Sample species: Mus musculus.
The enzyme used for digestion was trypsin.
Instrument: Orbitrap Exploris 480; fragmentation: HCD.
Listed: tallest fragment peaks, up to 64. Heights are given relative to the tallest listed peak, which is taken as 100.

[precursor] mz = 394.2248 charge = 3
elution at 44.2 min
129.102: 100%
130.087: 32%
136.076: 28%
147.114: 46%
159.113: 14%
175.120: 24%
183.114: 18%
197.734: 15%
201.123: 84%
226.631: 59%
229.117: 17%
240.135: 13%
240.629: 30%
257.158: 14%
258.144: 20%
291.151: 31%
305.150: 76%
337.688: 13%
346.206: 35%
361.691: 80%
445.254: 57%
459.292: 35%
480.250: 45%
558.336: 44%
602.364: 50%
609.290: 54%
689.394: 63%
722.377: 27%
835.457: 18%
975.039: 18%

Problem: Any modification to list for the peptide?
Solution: Negative.

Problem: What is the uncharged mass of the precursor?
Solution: Evaluating 3 × (m/z − 1.00728) gives 1179.653 Da.

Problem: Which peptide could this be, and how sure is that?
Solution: RWHELLAQK [0.99]

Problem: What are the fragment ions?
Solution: 147.11 (y(1)); 346.21 (y(3)); 459.29 (y(4)); 480.25 (b(3)); 240.63 (b(3)++); 609.29 (b(4)); 305.15 (b(4)++); 722.38 (b(5)); 361.69 (b(5)++); 835.46 (b(6)); 129.10 (y(1)-H2O); 130.09 (y(1)-NH3); 258.14 (y(2)-NH3)

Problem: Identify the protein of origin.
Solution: Acid ceramidase (Asah1, Q9WV54), residues 60 to 68.

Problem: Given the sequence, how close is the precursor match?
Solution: Theoretical m/z 394.2244; mass error +1.1 ppm.

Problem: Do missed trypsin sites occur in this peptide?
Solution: 1, located after R1.

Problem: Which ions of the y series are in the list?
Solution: y1, y3 and y4.